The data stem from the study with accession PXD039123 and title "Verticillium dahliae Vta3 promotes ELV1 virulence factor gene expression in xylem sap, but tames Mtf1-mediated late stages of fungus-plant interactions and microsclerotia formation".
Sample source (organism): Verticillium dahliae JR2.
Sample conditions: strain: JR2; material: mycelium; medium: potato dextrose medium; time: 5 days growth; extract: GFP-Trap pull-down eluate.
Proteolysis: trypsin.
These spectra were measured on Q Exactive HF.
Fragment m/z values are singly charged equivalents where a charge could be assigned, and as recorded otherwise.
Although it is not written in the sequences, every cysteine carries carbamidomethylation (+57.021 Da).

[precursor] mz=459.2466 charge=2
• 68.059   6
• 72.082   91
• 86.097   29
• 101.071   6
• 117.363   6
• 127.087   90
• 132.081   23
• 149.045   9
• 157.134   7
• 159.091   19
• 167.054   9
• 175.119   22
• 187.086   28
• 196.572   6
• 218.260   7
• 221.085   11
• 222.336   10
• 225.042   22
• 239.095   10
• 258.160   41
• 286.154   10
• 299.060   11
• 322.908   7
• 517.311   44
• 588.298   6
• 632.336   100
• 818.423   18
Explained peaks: 632.34 is y5+; 72.08 is imm(V); 517.31 is y4+; 258.16 is a2+; 86.10 is imm(L/I); 175.12 is y1+; 159.09 is imm(W); 818.42 is y6+; 286.15 is b2+; 101.07 is imm(Q)
Putative IDs:
1) VWDIQTR	0.95
Modified residues: none
Calculated mass: 916.4767 Da
Precursor mass error: +2.2 ppm
Source protein: Transcriptional repressor Tup1 N-terminal domain-containing protein (BJF96_g4614, A0A2J8DQN5)
Taxon: Verticillium dahliae
Neutral mass: 916.479 Da